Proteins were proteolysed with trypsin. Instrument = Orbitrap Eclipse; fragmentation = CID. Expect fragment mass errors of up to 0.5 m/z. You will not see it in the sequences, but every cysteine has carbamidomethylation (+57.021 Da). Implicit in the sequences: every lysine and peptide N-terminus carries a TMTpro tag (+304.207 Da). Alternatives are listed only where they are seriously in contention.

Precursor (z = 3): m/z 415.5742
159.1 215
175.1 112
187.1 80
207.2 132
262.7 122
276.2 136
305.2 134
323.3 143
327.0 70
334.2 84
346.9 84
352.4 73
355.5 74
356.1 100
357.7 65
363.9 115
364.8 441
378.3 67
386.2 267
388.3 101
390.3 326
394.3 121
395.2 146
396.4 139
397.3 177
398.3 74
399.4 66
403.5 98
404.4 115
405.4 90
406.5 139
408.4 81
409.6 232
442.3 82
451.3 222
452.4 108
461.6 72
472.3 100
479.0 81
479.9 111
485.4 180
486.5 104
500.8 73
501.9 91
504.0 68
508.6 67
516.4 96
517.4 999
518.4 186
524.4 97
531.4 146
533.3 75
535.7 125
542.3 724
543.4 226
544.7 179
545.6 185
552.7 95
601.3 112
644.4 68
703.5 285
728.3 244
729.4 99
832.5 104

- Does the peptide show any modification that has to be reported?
  No, there is none to report.

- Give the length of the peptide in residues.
  Number of residues: 7.

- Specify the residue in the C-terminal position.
  R (arginine).

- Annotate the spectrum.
  159.1 [W immonium]; 175.1 [y1]; 276.2 [y2]; 352.4 [b3^2]; 364.8 [y5^2]; 390.3 [a1]; 395.2 [y3-18]; 409.6 [precursor-18^3]; 485.4 [b5^2]; 517.4 [b2]; 518.4 [b2 isotope]; 542.3 [y4]; 543.4 [y4 isotope]; 703.5 [b3]; 728.3 [y5]; 729.4 [y5 isotope]; 832.5 [b4]

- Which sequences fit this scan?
    IVWEHTR [99%]

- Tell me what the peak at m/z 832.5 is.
  The annotation at m/z 832.5 is b4, which stands for the first 4 residues (IVWE), charge 1+.

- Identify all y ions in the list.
  y1, y2, y4 and y5.